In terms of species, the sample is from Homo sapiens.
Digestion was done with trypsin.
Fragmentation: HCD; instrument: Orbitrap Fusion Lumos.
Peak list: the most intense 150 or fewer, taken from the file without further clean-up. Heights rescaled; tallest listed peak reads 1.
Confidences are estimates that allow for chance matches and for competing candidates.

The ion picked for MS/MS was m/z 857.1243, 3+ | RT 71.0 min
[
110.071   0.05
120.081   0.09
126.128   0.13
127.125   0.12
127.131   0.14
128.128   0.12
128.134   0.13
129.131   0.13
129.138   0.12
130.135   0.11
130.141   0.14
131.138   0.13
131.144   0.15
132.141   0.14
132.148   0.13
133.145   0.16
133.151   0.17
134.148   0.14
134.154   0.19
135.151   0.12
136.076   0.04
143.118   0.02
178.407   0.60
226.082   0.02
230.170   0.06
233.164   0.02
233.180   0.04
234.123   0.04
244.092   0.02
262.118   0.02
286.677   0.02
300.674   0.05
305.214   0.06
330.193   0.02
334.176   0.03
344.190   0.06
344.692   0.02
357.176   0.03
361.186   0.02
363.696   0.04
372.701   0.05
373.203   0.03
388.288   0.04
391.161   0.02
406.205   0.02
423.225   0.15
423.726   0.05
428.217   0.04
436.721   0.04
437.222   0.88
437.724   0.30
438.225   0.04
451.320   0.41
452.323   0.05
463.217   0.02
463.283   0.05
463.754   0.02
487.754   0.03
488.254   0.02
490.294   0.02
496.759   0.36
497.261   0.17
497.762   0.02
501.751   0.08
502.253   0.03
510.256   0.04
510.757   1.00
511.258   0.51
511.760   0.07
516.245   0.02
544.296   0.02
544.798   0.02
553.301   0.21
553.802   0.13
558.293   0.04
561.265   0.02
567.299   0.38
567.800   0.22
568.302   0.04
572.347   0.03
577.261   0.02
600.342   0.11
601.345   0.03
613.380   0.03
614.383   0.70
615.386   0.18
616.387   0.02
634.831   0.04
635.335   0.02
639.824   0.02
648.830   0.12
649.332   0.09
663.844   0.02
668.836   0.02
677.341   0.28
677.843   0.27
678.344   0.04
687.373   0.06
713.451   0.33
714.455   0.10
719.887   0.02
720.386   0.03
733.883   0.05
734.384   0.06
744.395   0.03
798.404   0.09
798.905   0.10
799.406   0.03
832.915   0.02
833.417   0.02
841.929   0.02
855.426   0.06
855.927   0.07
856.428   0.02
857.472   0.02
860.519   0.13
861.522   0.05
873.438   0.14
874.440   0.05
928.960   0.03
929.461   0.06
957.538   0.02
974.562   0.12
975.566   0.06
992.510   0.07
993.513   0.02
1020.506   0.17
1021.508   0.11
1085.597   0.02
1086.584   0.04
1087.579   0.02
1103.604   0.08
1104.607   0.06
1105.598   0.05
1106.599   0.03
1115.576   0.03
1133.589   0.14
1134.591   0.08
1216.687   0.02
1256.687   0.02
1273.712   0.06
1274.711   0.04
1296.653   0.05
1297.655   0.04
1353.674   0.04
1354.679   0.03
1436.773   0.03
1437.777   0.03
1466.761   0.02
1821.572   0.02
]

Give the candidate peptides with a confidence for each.
  [TMTpro]-GTHSGEFIYGLENFVYK[TMTpro] (prob. 99%)

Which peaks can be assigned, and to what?
H immonium: 110.071
F immonium: 120.081
reporter ion: 126.128
reporter ion: 127.125
reporter ion: 127.131
reporter ion: 128.128
reporter ion: 128.134
reporter ion: 129.131
reporter ion: 129.138
reporter ion: 130.135
reporter ion: 130.141
reporter ion: 131.138
reporter ion: 131.144
reporter ion: 132.141
reporter ion: 132.148
reporter ion: 133.145
reporter ion: 133.151
reporter ion: 134.148
reporter ion: 134.154
reporter ion: 135.151
Y immonium: 136.076
internal-EN-H2O: 226.082
internal-NF-CO: 234.123
internal-EN: 244.092
internal-NF: 262.118
b3(2+): 300.674
tag ion: 305.214
internal-IYG: 334.176
b4(2+): 344.190
b4(2+) 13C: 344.692
internal-LEN: 357.176
internal-NFV: 361.186
b5-H2O(2+): 363.696
b5(2+): 372.701
b5(2+) 13C: 373.203
internal-ENF: 391.161
b6-H2O(2+): 428.217
b6(2+): 437.222
b6(2+) 13C: 437.724
b6(2+) 13C2: 438.225
y1: 451.320
y1 13C: 452.323
internal-YGLE: 463.217
b2: 463.283
b7-H2O(2+): 501.751
b7-H2O(2+) 13C: 502.253
b7(2+): 510.757
b7(2+) 13C: 511.258
b7(2+) 13C2: 511.760
b8-H2O(2+): 558.293
b8(2+): 567.299
b8(2+) 13C: 567.800
b8(2+) 13C2: 568.302
a3: 572.347
b3: 600.342
b3 13C: 601.345
y2: 614.383
y2 13C: 615.386
y2 13C2: 616.387
b9-H2O(2+): 639.824
b9(2+): 648.830
b9(2+) 13C: 649.332
b10(2+): 677.341
b10(2+) 13C: 677.843
b10(2+) 13C2: 678.344
b4: 687.373
y3: 713.451
y3 13C: 714.455
b11(2+): 733.883
b11(2+) 13C: 734.384
b5: 744.395
b12(2+): 798.404
b12(2+) 13C: 798.905
b12(2+) 13C2: 799.406
b13(2+): 855.426
b13(2+) 13C: 855.927
b13(2+) 13C2: 856.428
y4: 860.519
y4 13C: 861.522
b6: 873.438
b6 13C: 874.440
b14(2+): 928.960
b14(2+) 13C: 929.461
y5-NH3: 957.538
y5: 974.562
y5 13C: 975.566
a7: 992.510
a7 13C: 993.513
b7: 1020.506
b7 13C: 1021.508
y6-H2O: 1085.597
y6-NH3: 1086.584
y6-NH3 13C: 1087.579
y6: 1103.604
y6 13C: 1104.607
a8: 1105.598
a8 13C: 1106.599
b8-H2O: 1115.576
b8: 1133.589
b8 13C: 1134.591
y7: 1216.687
y8-NH3: 1256.687
y8: 1273.712
y8 13C: 1274.711
b9: 1296.653
b9 13C: 1297.655
b10: 1353.674
b10 13C: 1354.679
y9: 1436.773
y9 13C: 1437.777
b11: 1466.761

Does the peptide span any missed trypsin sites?
Missed sites: 0.

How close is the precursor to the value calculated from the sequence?
Computed m/z 857.1243, giving 0.0 ppm error.